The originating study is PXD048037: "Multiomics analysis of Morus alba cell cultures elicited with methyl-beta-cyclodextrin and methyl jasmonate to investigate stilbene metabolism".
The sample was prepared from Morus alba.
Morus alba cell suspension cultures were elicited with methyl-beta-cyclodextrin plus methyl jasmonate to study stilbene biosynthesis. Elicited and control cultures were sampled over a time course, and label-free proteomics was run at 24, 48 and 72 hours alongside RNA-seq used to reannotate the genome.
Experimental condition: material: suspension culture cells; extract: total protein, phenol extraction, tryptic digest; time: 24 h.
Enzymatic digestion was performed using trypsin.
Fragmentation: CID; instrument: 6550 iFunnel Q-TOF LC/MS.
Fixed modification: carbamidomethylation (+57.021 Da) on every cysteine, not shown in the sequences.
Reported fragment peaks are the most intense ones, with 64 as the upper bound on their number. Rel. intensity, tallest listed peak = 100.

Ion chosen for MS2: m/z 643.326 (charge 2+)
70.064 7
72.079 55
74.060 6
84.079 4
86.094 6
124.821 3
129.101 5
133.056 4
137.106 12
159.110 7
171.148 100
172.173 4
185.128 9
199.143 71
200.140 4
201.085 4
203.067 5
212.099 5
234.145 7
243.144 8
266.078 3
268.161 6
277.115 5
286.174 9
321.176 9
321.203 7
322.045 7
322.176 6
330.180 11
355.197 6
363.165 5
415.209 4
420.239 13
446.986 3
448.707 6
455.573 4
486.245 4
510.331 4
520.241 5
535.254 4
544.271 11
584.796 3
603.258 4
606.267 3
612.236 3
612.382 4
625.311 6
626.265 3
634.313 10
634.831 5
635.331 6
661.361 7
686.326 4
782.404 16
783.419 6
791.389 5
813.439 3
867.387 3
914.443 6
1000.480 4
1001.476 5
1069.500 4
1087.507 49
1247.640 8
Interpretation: VVSSM[+15.9949]FNTISGK (probable)
Mods: oxidation on M5
Chemical formula: C55H92N14O19S
Monoisotopic mass: 1284.6384 Da
Matched intensity: 57%
Backbone bonds with an ion: 3 of 11
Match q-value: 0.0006
Protein: UDP-glucose 6-dehydrogenase (L484_006106, W9SIN8)
Location: 314-325
Stretches of unproven order: S4-M5, F6-K12
Matched peaks:
y9+: 1000.480
y10+: 1087.507
b2+: 199.143
b3+: 286.174
b5+: 520.241
y1-H2O+: 129.101
y8-NH3++: 448.707
y10-H2O+: 1069.500
y10-H2O++: 535.254
b3-H2O+: 268.161
b4-H2O+: 355.197
a2+: 171.148
prec-H2O++: 634.313
FNT internal: 363.165
immonium V: 72.079
immonium T: 74.060
immonium L/I: 86.094
y9+ iso1: 1001.476